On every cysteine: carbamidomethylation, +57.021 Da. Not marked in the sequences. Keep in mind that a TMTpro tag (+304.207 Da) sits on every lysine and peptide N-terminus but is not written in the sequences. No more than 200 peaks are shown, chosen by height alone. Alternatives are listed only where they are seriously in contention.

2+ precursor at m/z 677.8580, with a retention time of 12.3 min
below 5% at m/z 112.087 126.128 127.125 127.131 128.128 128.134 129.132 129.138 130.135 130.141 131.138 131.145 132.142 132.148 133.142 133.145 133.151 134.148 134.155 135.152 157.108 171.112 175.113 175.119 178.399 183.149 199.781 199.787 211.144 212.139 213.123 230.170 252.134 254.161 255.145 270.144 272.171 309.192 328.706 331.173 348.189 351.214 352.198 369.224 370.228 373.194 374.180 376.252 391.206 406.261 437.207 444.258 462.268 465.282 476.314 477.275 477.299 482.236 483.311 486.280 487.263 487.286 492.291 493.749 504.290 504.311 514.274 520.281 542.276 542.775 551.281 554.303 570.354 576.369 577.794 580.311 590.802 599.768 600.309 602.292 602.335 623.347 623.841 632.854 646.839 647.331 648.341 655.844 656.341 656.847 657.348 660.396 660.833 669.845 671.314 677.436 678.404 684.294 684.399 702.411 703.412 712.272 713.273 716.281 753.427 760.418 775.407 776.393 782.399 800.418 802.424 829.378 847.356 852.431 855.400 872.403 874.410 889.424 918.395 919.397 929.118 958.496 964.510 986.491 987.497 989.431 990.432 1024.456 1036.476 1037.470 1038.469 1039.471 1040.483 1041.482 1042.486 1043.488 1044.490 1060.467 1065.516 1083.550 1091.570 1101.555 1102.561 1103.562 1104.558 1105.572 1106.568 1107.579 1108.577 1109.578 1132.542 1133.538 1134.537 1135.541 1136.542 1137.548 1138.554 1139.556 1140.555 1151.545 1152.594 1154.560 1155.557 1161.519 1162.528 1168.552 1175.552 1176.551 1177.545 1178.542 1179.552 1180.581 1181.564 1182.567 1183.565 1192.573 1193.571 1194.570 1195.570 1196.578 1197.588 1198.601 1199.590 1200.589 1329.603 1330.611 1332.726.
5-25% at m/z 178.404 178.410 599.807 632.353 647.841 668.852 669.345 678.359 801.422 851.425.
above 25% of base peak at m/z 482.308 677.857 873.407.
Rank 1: TAVCDIPPR plus a sodium ion in place of a proton (+21.982 Da), site not determined (0.90)
Peaks accounted for:
112.087: imm. R-NH3
126.128: reporter ion
127.125: reporter ion
127.131: reporter ion
128.128: reporter ion
128.134: reporter ion
129.132: reporter ion
129.138: reporter ion
130.135: reporter ion
130.141: reporter ion
131.138: reporter ion
131.145: reporter ion
132.142: reporter ion
132.148: reporter ion
133.142: reporter ion
133.145: reporter ion
133.151: reporter ion
134.148: reporter ion
134.155: reporter ion
135.152: reporter ion
157.108: y1-H2O
171.112: AV internal
175.119: y1
183.149: IP-CO internal
211.144: IP internal
254.161: y2-H2O
255.145: y2-NH3
272.171: y2
351.214: y3-H2O
352.198: y3-NH3
369.224: y3
370.228: y3+i
406.261: b1
465.282: y4-NH3
477.299: b2
482.308: y4
483.311: y4+i
576.369: b3
602.292: y5-NH3
668.852: precursor-H2O²⁺
669.345: precursor-NH3²⁺
669.845: precursor-NH3²⁺+i
677.857: precursor²⁺
678.359: precursor²⁺+i
855.400: b5-H2O
873.407: b5
874.410: b5+i
958.496: a6
986.491: b6
987.497: b6+i
1083.550: b7

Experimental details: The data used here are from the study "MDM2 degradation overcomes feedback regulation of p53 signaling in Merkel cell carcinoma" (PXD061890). The sample was taken from Homo sapiens. Digestion protease: trypsin. Tandem mass spectra were obtained on Orbitrap Fusion Lumos by means of HCD fragmentation.